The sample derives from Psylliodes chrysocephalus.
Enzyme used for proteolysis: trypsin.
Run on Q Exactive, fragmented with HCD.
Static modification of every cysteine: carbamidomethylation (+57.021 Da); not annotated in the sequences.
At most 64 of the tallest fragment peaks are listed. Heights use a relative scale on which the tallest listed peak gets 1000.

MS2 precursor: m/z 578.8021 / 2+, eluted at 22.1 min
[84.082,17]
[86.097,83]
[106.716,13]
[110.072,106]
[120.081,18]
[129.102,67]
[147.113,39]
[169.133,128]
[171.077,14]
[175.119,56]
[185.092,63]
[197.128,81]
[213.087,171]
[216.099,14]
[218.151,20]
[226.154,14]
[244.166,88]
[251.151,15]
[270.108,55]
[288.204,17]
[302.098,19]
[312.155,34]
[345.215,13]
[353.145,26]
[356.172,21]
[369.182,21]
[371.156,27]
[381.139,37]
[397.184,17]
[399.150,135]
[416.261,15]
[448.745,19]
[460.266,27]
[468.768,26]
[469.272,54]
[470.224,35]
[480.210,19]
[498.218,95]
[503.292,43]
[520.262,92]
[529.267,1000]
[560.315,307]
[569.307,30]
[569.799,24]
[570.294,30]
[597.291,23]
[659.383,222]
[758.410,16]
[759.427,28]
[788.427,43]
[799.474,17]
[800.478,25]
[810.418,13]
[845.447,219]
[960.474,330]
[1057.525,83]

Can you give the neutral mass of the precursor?
Multiplying (m/z − 1.00728) by 2 gives a neutral mass of 1155.590 Da.

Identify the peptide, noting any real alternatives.
VPDGEVGSQLR
How sure: 99%

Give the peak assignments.
175.119 y(1) | 288.204 y(2) | 416.261 y(3) | 503.292 y(4) | 560.315 y(5) | 659.383 y(6) | 788.427 y(7) | 845.447 y(8) | 960.474 y(9) | 1057.525 y(10) | 529.267 y(10)^2 | 197.128 b(2) | 312.155 b(3) | 498.218 b(5) | 597.291 b(6) | 520.262 y(10)-H2O^2 | 480.210 b(5)-H2O | 169.133 a(2) | 470.224 a(5) | 569.799 precursor-H2O^2 | 185.092 internal PD-CO | 213.087 internal PD | 216.099 internal SQ | 270.108 internal PDG | 302.098 internal DGE | 399.150 internal PDGE | 86.097 immonium L/I

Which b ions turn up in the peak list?
b2, b3, b5 and b6.

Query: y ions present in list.
y1, y2, y3, y4, y5, y6, y7, y8, y9 and y10.

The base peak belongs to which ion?
The signal at m/z 529.267 is annotated y(10)^2: the last 10 residues (PDGEVGSQLR), charge 2+.